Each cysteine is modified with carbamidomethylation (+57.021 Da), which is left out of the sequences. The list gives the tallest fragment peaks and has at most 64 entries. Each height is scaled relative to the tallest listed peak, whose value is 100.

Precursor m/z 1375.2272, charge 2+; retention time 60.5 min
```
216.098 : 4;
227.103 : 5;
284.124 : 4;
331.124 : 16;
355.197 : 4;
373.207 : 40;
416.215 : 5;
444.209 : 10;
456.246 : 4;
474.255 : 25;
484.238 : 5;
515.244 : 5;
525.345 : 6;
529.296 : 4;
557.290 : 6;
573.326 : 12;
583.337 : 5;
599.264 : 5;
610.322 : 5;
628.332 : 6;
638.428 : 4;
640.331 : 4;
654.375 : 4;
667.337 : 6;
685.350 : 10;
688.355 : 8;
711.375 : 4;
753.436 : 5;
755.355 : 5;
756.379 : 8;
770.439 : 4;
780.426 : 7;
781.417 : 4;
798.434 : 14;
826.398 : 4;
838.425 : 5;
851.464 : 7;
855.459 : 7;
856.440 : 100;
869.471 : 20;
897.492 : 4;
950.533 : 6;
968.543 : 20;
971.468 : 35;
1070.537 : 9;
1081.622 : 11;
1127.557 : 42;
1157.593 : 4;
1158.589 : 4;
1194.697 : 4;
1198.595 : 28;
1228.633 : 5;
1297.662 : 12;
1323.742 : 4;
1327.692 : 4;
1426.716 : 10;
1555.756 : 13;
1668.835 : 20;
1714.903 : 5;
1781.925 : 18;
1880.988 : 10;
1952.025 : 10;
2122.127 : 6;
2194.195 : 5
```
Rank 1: SQDILAGLAVILEEVAGVDPADVTPEK (confident)
Mods: none | Theoretical neutral mass: 2748.4433 Da | Cleavages seen: 22 of 26 | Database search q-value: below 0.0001 | Protein match: Acyl carrier protein (acpP, Q0RE12) | Residues: 2-28 | Organism: Frankia alni | Measured neutral mass: 2748.440 Da
Assigned peaks: 216.098 = b2, 227.103 = internal PE, 284.124 = internal DPA, 331.124 = b3, 355.197 = y3-H2O, 373.207 = y3, 416.215 = a4, 444.209 = b4, 456.246 = y4-H2O, 474.255 = y4, 484.238 = internal PADVT, 529.296 = a5, 557.290 = b5, 573.326 = y5, 610.322 = b6-H2O, 628.332 = b6, 640.331 = y13-H2O(2+), 667.337 = b7-H2O, 685.350 = b7, 688.355 = y6, 770.439 = a8, 780.426 = b8-H2O, 781.417 = b8-NH3, 798.434 = b8, 826.398 = y16-NH3(2+), 838.425 = y8-H2O, 851.464 = b9-H2O, 856.440 = y8, 869.471 = b9, 950.533 = b10-H2O, 968.543 = b10, 971.468 = y9, 1070.537 = y10, 1081.622 = b11, 1127.557 = y11, 1194.697 = b12, 1198.595 = y12, 1297.662 = y13, 1323.742 = b13, 1426.716 = y14, 1555.756 = y15, 1668.835 = y16, 1781.925 = y17, 1880.988 = y18, 1952.025 = y19, 2122.127 = y21

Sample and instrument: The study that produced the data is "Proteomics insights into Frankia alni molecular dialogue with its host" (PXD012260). Sample source (organism): Frankia alni ACN14a. Recorded for this sample: strain: ACN14a. Digestion enzyme: trypsin. Which instrument? Q Exactive.